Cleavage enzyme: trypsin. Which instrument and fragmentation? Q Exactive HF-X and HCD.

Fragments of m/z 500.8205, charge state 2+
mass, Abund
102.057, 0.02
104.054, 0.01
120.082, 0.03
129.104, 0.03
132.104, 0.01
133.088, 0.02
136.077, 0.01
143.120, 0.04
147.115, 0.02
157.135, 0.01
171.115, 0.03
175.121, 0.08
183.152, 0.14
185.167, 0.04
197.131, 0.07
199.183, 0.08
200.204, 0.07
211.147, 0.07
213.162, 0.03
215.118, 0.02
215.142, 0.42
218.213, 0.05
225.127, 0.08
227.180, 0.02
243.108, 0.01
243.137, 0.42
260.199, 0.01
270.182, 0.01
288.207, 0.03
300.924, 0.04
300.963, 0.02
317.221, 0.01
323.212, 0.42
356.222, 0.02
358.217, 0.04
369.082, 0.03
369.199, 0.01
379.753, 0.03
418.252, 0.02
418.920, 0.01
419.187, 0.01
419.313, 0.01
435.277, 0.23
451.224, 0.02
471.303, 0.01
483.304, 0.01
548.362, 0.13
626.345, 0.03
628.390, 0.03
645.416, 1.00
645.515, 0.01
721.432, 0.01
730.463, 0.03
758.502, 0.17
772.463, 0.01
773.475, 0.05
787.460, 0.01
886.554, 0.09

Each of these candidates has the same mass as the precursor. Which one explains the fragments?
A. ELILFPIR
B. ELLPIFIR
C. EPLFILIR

B, which is ELLPIFIR. Matching the b and y ions to the spectrum gives 8 for A, 10 for B and 2 for C.

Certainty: 0.99
Interpreted peaks:
y1: 175.12
y2: 288.21
y3: 435.28
y4: 548.36
y5: 645.42
y5++: 323.21
y6: 758.50
y6++: 379.75
b2: 243.14
b3: 356.22
y3-NH3: 418.25
y5-NH3: 628.39
b2-H2O: 225.13
a1: 102.06
a2: 215.14
int LP-CO: 183.15
int LL-CO: 199.18
int LP: 211.15
int LL: 227.18
int PIF: 358.22
int LPIF: 471.30
imm(F): 120.08